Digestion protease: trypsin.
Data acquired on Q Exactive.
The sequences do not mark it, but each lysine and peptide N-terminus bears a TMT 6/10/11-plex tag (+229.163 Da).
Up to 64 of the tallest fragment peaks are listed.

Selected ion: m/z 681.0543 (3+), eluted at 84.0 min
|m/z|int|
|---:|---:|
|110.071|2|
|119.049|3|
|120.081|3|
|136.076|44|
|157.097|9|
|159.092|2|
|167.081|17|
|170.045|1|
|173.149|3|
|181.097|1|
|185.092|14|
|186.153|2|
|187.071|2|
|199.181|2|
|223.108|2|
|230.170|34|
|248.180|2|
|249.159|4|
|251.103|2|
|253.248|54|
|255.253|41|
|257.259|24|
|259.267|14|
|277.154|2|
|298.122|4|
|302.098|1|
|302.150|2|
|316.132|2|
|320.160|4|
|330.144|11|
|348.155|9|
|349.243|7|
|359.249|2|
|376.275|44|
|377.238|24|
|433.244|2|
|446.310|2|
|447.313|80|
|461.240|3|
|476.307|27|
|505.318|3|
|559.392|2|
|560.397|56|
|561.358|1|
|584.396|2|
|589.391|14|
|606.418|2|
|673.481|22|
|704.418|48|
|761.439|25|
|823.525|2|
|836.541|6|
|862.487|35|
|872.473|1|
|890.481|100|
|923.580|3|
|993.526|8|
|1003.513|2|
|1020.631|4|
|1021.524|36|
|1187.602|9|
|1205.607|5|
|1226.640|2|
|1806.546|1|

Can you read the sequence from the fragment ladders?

With a charge of 3+, the precursor at m/z 681.0543 amounts to 2040.141 Da as a neutral molecule.

Reading from the C-terminal end, the y series starts at water plus a proton (19.018):
y1 376.275: +357.257 = K(+229.16)
y2 447.313: +71.038 = A
y3 560.397: +113.084 = L/I
y4 673.481: +113.084 = L/I
y5 836.541: +163.060 = Y
y6 923.580: +87.039 = S
y7 1020.631: +97.051 = P
From the last y ion to the whole peptide (MH+): 1020.52 = a gap, not read here

Reading from the N-terminal end, the b series starts at a proton (1.007):
b1 377.238: +376.231 = F with the terminal +229.16
b2 476.307: +99.069 = V
b3 589.391: +113.084 = L/I
b4 704.418: +115.027 = D
b5 761.439: +57.021 = G
b6 890.481: +129.042 = E
b7 1021.524: +131.043 = M
b9 1205.607: +184.083 = a gap that could be P + S

FVLDGEMPSYLLAK matches; calculated mass 2040.137 Da. Note that the steps do not separate L from I.

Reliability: 0.99
Labelled peaks:
* 376.275 = y1
* 447.313 = y2
* 560.397 = y3
* 673.481 = y4
* 836.541 = y5
* 923.580 = y6
* 1020.631 = y7
* 377.238 = b1
* 476.307 = b2
* 589.391 = b3
* 704.418 = b4
* 761.439 = b5
* 890.481 = b6
* 1021.524 = b7
* 1205.607 = b9
* 359.249 = y1-NH3
* 872.473 = b6-H2O
* 1003.513 = b7-H2O
* 1187.602 = b9-H2O
* 349.243 = a1
* 862.487 = a6
* 993.526 = a7
* 157.097 = int(PS-CO)
* 167.081 = int(PS-H2O)
* 185.092 = int(PS)
* 187.071 = int(GE)
* 223.108 = int(SY-CO)
* 249.159 = int(YL-CO)
* 251.103 = int(SY)
* 277.154 = int(YL)
* 298.122 = int(MPS-H2O)
* 302.098 = int(DGE)
* 316.132 = int(MPS)
* 330.144 = int(PSY-H2O)
* 348.155 = int(PSY)
* 461.240 = int(PSYL)
* 120.081 = Imm-F
* 136.076 = Imm-Y
* 230.170 = tag ion